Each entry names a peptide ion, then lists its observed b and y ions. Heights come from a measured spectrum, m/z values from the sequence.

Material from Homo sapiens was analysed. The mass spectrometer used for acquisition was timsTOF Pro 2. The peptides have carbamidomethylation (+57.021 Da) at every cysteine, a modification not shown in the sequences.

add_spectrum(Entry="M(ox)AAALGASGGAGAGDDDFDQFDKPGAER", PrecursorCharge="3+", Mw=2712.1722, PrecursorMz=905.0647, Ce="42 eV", masses=np.array([1120.478, 1056.449, 529.273, 474.238, 375.199, 361.154]), heights=np.array([66, 93, 100, 79, 60, 56]), ann=["y23++", "y21++", "y5", "b5", "y3", "b4"])

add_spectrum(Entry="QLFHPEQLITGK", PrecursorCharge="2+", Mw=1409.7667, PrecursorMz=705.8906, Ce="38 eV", masses=np.array([1264.668, 1207.647, 1169.631, 1106.599, 1022.563, 993.515, 885.504, 880.431, 788.451, 752.373, 659.409, 623.330, 531.350, 526.277, 418.266, 389.218, 305.182, 242.150, 204.134]), heights=np.array([6, 13, 11, 7, 25, 19, 100, 3, 4, 10, 5, 10, 15, 49, 21, 28, 54, 22, 35]), ann=["b11", "b10", "y10", "b9", "y9", "b8", "y8", "b7", "y7", "b6", "y6", "b5", "y5", "b4", "y4", "b3", "y3", "b2", "y2"])

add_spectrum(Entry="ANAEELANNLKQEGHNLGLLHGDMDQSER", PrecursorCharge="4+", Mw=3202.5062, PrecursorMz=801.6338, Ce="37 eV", masses=np.array([1082.514, 1074.427, 1040.501, 1018.466, 937.368, 927.417, 880.346, 861.405, 792.875, 765.320, 699.331, 594.259, 537.717, 515.210, 386.167]), heights=np.array([97, 66, 29, 62, 83, 52, 49, 66, 90, 51, 57, 73, 88, 60, 100]), ann=["y19++", "y9", "b10", "y18++", "y8", "b9", "y7", "y15++", "y14++", "y6", "b7", "y10++", "y9++", "b5", "b4"])

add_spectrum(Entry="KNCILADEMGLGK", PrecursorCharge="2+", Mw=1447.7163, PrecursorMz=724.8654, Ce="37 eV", masses=np.array([1245.597, 1206.586, 1046.555, 933.471, 820.387, 749.350, 634.323, 505.280, 374.240, 204.134]), heights=np.array([35, 32, 66, 56, 70, 100, 28, 43, 39, 74]), ann=["b11", "y11", "y10", "y9", "y8", "y7", "y6", "y5", "y4", "y2"])

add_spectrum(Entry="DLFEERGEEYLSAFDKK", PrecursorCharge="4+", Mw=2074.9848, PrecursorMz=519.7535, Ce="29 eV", masses=np.array([1105.480, 808.456, 786.389, 695.372, 608.340, 553.243, 537.303, 486.263]), heights=np.array([13, 63, 51, 78, 100, 53, 32, 46]), ann=["b9", "y7", "y13++", "y6", "y5", "b9++", "y4", "y8++"])

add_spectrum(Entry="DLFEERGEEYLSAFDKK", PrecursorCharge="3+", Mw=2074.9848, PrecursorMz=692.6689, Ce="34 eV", masses=np.array([1105.480, 976.437, 971.520, 965.447, 924.444, 850.910, 808.456, 786.389, 695.372, 643.817, 608.340, 553.243, 537.303, 488.722, 486.263, 404.732, 275.208]), heights=np.array([41, 59, 43, 27, 63, 84, 54, 53, 65, 96, 92, 75, 54, 52, 23, 100, 86]), ann=["b9", "b8", "y8", "b16++", "y15++", "y14++", "y7", "y13++", "y6", "y11++", "y5", "b9++", "y4", "b8++", "y8++", "y7++", "y2"])